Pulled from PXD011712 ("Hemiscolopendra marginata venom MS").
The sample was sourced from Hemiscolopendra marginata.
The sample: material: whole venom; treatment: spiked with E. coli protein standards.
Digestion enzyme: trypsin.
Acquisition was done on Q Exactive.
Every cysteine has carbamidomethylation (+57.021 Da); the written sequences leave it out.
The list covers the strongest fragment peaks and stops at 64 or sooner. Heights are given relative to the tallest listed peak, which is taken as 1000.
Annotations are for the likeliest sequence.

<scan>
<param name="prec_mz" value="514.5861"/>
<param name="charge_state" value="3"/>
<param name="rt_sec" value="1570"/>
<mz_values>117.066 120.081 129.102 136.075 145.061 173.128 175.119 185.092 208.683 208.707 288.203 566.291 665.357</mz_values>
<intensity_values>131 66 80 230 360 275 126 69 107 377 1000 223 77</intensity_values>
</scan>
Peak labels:
a2: 117.07
imm Y: 136.08
b2: 145.06
y1: 175.12
y2: 288.20
y4: 566.29
y5: 665.36
Best hit: SGETTVGSGTVYDIR (probable, 90%)
Molecular formula: C64H104N18O26
Theoretical neutral mass: 1540.7369 Da
Intensity explained: 69%
Bonds covered: 5 of 14
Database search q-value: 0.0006
Observed mass: 1540.736 Da
Order not fixed by the main ion series: S1-G2, E3-T10, Y12-D13